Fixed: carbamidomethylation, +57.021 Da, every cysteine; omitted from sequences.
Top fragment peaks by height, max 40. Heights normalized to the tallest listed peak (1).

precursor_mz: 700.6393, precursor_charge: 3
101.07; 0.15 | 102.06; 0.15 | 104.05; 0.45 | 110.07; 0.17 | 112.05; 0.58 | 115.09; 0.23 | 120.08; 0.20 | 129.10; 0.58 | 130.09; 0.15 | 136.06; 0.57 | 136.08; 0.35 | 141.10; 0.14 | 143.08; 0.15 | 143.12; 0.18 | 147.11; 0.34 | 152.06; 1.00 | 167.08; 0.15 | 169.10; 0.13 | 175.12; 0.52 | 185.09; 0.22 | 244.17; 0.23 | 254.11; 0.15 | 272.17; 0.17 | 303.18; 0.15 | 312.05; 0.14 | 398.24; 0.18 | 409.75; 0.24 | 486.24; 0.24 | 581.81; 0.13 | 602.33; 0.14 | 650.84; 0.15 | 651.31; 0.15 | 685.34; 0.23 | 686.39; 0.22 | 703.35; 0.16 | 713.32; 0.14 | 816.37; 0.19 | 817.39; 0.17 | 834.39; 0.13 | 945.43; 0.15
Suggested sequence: no reliable match

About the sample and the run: The sample derives from Neurospora crassa. Recorded for this sample: strain: FGSC 2489; genotype: wild type; medium: Vogel's salts, pre-grown on 2% sucrose; treatment: cellobiose; dose: 0.5%; time: 2 minute; extract: IMAC phosphopeptide enrichment. The instrument used was Q Exactive.